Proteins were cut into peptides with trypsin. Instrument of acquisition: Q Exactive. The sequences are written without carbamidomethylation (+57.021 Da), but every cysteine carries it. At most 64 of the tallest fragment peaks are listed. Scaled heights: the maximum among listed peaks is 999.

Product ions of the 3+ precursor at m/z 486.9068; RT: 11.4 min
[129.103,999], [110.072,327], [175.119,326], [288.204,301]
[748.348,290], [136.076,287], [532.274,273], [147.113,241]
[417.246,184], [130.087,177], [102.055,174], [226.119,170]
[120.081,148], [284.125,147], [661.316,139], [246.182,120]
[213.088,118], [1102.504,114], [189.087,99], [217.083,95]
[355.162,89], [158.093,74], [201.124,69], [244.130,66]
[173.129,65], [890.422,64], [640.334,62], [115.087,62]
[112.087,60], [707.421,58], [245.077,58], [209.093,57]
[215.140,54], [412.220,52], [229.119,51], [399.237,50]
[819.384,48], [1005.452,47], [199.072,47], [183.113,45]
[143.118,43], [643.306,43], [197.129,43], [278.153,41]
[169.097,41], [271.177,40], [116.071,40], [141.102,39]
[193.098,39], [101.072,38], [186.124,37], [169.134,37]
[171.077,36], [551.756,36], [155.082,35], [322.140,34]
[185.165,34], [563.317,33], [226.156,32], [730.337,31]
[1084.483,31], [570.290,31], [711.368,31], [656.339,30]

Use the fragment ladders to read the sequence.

Precursor record: m/z 486.9068 | charge 3+ | neutral mass 1457.699 Da.

y series read C-terminus first; origin at water plus a proton (19.018):
y1 175.119: +156.101 = R
y2 288.204: +113.085 = L/I
y3 417.246: +129.042 = E
y4 532.274: +115.028 = D
y5 661.316: +129.042 = E
y6 748.348: +87.032 = S
y7 819.384: +71.036 = A
y8 890.422: +71.038 = A
y9 1005.452: +115.030 = D
y10 1102.504: +97.052 = P
MH+ - last y ion: 356.20 = an open gap

b ions, from the N-terminus, starting at a proton (1.007):
b2 229.119: +228.112 = a gap that fits D + L/I, or E + V, or M + P (order open)
b(n) 640.334: +411.215 = an open gap
b(n) 711.368: +71.034 = A

Joining the ladders at b 229.119 and y 1102.504: 128.09 = K

What the steps support is (228.112 Da)KPDAASEDELR; they leave the rest open. I and L are not distinguished.

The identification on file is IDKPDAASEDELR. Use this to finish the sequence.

228.112: ID, 228.111 by calculation
Calculated mass 1457.700 Da; observed 1457.699 Da.

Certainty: 99%
Ions assigned: immonium E at 102.055; immonium R-NH3 at 112.087; y1-NH3 at 158.093; y1 at 175.119; a2 at 201.124; b2 at 229.119; y2-NH3 at 271.177; PDA internal at 284.125; y2 at 288.204; PDAA internal at 355.162; y3-H2O at 399.237; KPDA internal at 412.220; y3 at 417.246; y4 at 532.274; y10++ at 551.756; b6 at 640.334; y5-H2O at 643.306; y5 at 661.316; b7 at 711.368; y6-H2O at 730.337; y6 at 748.348; y7 at 819.384; y8 at 890.422; y9 at 1005.452; y10-H2O at 1084.483; y10 at 1102.504